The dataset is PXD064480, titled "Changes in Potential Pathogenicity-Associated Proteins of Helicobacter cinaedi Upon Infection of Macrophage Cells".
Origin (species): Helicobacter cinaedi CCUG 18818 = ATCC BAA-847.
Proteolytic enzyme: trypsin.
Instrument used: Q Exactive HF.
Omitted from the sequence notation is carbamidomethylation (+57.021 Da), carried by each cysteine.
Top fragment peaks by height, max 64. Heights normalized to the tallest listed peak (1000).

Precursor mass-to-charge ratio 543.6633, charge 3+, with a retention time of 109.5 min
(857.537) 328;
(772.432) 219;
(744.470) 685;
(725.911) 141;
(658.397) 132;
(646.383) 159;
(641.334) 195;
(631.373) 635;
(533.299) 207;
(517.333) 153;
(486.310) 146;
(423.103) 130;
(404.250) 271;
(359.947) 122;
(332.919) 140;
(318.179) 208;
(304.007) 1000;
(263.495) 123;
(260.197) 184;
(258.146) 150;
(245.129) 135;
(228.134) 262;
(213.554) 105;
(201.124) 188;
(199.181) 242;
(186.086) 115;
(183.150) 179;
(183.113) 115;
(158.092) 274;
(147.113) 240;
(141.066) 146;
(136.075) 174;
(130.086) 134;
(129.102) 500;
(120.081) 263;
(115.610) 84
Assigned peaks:
- 120.081: Imm-F
- 129.102: y1-H2O
- 130.086: y1-NH3
- 147.113: y1
- 158.092: a2
- 183.113: internal SI-H2O
- 186.086: b2
- 201.124: internal SI
- 228.134: internal LN
- 245.129: internal PF
- 258.146: internal IGS
- 260.197: y2
- 404.250: y4
- 486.310: internal KPFL
- 517.333: y5
- 631.373: y6
- 641.334: b6-H2O
- 744.470: y7
- 772.432: b7
- 857.537: y8
Rank 1: NATKPFLLLNIGSIK
Chance of being right: 99%
Modified residues: none
Chemical formula: C76H129N19O20
Theoretical neutral mass: 1627.9661 Da
Bond coverage: 8 of 14
Organism: Helicobacter cinaedi
Order not shown by the fragments: N1-A2, T3-L7, G12-S13